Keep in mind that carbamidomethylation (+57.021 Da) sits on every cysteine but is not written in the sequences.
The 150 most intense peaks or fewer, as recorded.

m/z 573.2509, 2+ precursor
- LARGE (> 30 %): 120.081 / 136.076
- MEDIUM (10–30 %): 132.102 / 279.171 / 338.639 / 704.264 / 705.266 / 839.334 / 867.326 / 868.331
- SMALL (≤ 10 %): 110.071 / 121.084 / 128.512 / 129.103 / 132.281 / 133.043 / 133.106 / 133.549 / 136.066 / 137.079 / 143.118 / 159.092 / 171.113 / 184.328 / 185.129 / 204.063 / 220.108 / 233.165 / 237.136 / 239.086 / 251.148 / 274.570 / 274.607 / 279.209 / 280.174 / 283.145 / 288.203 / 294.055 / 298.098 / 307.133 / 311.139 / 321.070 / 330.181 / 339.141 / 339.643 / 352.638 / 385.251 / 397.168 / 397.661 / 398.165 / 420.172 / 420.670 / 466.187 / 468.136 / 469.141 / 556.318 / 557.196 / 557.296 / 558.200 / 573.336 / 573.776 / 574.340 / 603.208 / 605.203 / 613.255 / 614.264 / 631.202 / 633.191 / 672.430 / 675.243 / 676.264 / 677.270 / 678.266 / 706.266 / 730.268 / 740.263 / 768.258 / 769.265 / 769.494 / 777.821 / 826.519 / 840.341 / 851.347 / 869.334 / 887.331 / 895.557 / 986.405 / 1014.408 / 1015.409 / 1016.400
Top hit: VHCCFYFI
Reliability: 0.98
Molecular formula: C54H72N12O12S2
Calculated mass: 1144.4834 Da
Mass error: +3.3 ppm
Share of listed intensity explained: 74%
Protein match: Septin-2 (Septin2, P42208)
Location: 146-153
Species: Mus musculus
Measured neutral mass: 1144.487 Da
Specificity: one end was not made by the enzyme
Peak annotations: 120.08: imm F, 136.08: imm Y, 867.33: b6, 704.26: b5, 132.10: y1, 279.17: y2, 868.33: b6 M+1, 839.33: a6, 705.27: b5 M+1, 121.08: imm F M+1, 557.20: b4, 468.14: int. CCF, 397.17: b3, 237.14: b2, 869.33: b6 M+2, 283.15: int. FY-CO, 840.34: a6 M+1, 110.07: imm H, 1014.41: b7, 280.17: y2 M+1, 706.27: b5 M+2, 1015.41: b7 M+1, 558.20: b4 M+1, 321.07: int. CC, 137.08: imm Y M+1, 631.20: int. CCFY, 311.14: int. FY, 986.41: a7, 298.10: int. HC, 133.11: y1 M+1, 469.14: int. CCF M+1, 133.04: imm C(cam), 352.64: b5++

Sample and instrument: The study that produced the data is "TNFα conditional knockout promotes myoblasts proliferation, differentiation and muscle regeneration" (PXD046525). Source organism: Mus musculus. Experimental condition: material: primary myoblasts; genotype: floxed control (Tnf flox); time: 2 days differentiation; extract: nuclear protein fraction. The protease used was trypsin. Spectra were recorded on Orbitrap Exploris 480 using HCD fragmentation.